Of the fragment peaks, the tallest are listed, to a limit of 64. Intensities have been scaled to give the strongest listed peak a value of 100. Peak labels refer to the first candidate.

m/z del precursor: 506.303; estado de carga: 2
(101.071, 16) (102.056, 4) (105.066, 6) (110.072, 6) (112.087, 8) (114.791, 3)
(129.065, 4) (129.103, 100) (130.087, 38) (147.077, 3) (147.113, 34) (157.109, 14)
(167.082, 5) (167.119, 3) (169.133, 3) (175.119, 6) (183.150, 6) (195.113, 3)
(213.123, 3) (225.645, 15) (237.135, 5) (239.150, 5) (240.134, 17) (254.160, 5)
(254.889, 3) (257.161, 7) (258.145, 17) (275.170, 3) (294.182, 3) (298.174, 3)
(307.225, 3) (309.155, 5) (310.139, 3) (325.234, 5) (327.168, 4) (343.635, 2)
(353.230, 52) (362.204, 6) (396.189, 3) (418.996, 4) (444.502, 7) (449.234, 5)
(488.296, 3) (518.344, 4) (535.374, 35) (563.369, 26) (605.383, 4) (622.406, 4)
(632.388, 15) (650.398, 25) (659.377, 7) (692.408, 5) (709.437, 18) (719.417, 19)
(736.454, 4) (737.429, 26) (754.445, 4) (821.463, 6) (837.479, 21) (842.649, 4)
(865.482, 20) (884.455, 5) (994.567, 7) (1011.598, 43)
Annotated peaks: y1 at 147.113, y2 at 275.170, y3 at 362.204, y4 at 449.234, y6 at 659.377, b2 at 254.160, b3 at 353.230, b4++ at 225.645, b5 at 563.369, b6 at 650.398, b7 at 737.429, b8 at 865.482, y1-H2O at 129.103, y1-NH3 at 130.087, y2-H2O at 257.161, y2-NH3 at 258.145, y8-H2O at 837.479, b2-NH3 at 237.135, b6-H2O at 632.388, b7-H2O at 719.417, a3 at 325.234, a5 at 535.374, a6 at 622.406, a7 at 709.437, precursor at 1011.598, int PVP at 294.182, int PIS at 298.174, Q immonium at 101.071, R-NH3 immonium at 112.087
Sequences that fit:
1) RPVPISSQK - 99%
Monoisotopic mass: 1010.5873 Da
Explained intensity: 77%
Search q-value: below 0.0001
Protein match: Ketosynthase family 3 (KS3) domain-containing protein (HMPREF9195_00727, A0AA87NND1)
Protein positions: 321-329

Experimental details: Recorded for this sample: material: cell pellet. The proteins had been digested by trypsin. Which instrument? Q Exactive.